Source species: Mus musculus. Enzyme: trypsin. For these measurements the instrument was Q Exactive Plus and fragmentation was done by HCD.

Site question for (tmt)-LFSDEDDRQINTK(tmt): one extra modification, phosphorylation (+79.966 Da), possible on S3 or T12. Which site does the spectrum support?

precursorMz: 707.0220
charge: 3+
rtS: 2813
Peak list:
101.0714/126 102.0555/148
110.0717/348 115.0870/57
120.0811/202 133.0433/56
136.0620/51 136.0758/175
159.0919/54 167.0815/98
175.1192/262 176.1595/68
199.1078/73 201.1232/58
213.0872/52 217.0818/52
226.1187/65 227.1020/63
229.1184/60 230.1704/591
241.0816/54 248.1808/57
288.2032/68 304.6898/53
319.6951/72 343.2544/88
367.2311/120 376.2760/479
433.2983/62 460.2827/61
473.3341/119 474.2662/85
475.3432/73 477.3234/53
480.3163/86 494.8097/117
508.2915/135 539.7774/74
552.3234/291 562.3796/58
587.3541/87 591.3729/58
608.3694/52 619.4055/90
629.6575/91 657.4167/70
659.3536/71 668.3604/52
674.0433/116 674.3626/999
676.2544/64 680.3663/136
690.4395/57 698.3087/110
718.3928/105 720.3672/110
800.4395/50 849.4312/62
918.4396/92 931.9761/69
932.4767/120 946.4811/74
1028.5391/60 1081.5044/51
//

The answer is S3, corresponding to (tmt)-LFS(ph)DEDDRQINTK(tmt). When tested against y6 2+ at 494.8097, y7 2+ at 552.3234 and y3 at 591.3729, the placement at S3 holds and the placement at T12 does not.

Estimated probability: 99%
Fragment annotation:
- immonium Q, 101.0714
- immonium E, 102.0555
- immonium F, 120.0811
- tag ion, 230.1704
- b1, 343.2544
- y1, 376.2760
- y2, 477.3234
- y6 2+, 494.8097
- y7 2+, 552.3234
- y3, 591.3729
- y9 2+, 674.3626
- b6-H3PO4, 918.4396